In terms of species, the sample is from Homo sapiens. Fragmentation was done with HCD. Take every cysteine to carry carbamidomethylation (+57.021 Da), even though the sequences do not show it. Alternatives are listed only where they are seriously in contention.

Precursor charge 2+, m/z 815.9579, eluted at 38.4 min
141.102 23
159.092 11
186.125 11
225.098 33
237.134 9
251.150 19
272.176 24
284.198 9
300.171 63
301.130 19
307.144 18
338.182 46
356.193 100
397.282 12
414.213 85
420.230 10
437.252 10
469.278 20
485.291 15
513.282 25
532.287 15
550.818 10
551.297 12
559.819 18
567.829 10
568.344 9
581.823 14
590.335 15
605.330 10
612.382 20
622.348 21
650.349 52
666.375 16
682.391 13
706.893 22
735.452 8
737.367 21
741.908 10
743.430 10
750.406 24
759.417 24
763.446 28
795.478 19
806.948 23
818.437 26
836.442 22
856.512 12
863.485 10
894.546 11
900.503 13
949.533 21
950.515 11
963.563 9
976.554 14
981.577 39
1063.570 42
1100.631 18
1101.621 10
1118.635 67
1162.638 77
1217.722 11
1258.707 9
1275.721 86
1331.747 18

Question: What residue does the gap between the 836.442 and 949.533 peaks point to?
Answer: Observed 113.091, residue mass 113.084, matched to leucine or isoleucine (L/I).

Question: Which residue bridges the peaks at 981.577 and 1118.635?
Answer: Difference 137.058, in line with histidine (H) (residue mass 137.059).

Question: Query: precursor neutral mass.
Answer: It is 1629.901 Da, since (m/z − 1.00728) × 2 gives that value.

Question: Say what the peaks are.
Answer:
- 159.09: immonium W
- 225.10: int(HS)
- 237.13: int(VH)
- 251.15: int(LH)
- 272.18: a(2)
- 300.17: b(2)
- 301.13: int(WN)
- 338.18: y(3)-H2O
- 356.19: y(3)
- 414.21: b(3)
- 437.25: int(HSVL)
- 469.28: y(4)
- 485.29: a(4)
- 513.28: b(4)
- 532.29: b(9)++
- 550.82: y(10)-H2O++
- 559.82: y(10)++
- 568.34: y(5)
- 581.82: b(10)++
- 622.35: a(5)
- 650.35: b(5)
- 666.38: y(12)++
- 682.39: y(6)
- 706.89: b(12)++
- 737.37: b(6)
- 750.41: b(13)++
- 759.42: y(13)++
- 795.48: y(7)
- 806.95: prec-H2O++
- 818.44: b(7)-H2O
- 836.44: b(7)
- 894.55: y(8)
- 949.53: b(8)
- 963.56: y(9)-H2O
- 981.58: y(9)
- 1063.57: b(9)
- 1100.63: y(10)-H2O
- 1101.62: y(10)-NH3
- 1118.64: y(10)
- 1162.64: b(10)
- 1258.71: b(11)-NH3
- 1275.72: b(11)
- 1331.75: y(12)

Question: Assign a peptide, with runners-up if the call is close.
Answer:
1. IWNVHSVLNVLHSL	0.99

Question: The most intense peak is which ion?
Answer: m/z 356.193 is due to y(3), that is, the last 3 residues (HSL), charge 1+.

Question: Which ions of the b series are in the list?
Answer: b2, b3, b4, b5, b6, b7, b8, b9, b10, b11, b12 and b13.